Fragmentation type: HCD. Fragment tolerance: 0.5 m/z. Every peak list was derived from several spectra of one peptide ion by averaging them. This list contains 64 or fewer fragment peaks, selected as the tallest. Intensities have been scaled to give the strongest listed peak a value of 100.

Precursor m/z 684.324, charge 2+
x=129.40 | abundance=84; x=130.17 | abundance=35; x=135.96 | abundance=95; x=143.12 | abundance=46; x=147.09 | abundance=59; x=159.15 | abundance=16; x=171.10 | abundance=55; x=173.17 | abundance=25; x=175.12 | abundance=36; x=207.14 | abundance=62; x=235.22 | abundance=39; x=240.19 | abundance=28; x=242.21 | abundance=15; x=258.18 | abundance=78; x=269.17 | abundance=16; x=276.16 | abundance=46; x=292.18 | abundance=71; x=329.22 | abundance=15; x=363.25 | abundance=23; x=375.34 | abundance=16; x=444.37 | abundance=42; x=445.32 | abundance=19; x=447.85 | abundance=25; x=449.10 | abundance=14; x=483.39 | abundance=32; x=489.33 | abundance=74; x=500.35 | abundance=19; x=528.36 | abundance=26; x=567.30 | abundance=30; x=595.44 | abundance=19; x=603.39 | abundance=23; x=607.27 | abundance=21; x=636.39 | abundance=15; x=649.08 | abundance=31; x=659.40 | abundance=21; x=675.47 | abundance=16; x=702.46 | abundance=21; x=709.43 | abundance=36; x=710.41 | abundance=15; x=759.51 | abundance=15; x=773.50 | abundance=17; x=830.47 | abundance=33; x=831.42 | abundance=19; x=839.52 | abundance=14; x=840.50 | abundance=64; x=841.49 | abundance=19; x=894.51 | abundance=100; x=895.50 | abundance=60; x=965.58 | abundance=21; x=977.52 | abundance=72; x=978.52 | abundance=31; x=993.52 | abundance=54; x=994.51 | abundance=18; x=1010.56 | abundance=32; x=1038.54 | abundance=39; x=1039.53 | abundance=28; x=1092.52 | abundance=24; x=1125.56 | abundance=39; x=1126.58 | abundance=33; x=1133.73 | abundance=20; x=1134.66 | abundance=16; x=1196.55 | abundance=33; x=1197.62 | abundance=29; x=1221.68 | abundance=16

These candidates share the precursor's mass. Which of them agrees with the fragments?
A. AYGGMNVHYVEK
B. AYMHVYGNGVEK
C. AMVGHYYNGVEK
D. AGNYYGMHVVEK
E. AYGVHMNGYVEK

AYGVHMNGYVEK, option E. The number of matched b and y ions is 14 for A, 11 for B, 9 for C, 11 for D and 20 for E.

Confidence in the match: 0.99
Marked peaks: 135.96 Y immonium, 147.09 y1, 207.14 a2, 235.22 b2, 276.16 y2, 292.18 b3, 363.25 a4, 375.34 y3, 489.33 y8^2, 500.35 a5, 528.36 b5, 567.30 y10^2, 595.44 y5, 649.08 y11^2, 659.40 b6, 675.47 prec-H2O^2, 709.43 y6, 710.41 y6 isotope, 773.50 b7, 830.47 b8, 831.42 b8 isotope, 840.50 y7, 841.49 y7 isotope, 977.52 y8, 978.52 y8 isotope, 993.52 b9, 994.51 b9 isotope, 1092.52 b10, 1133.73 y10, 1134.66 y10 isotope, 1221.68 b11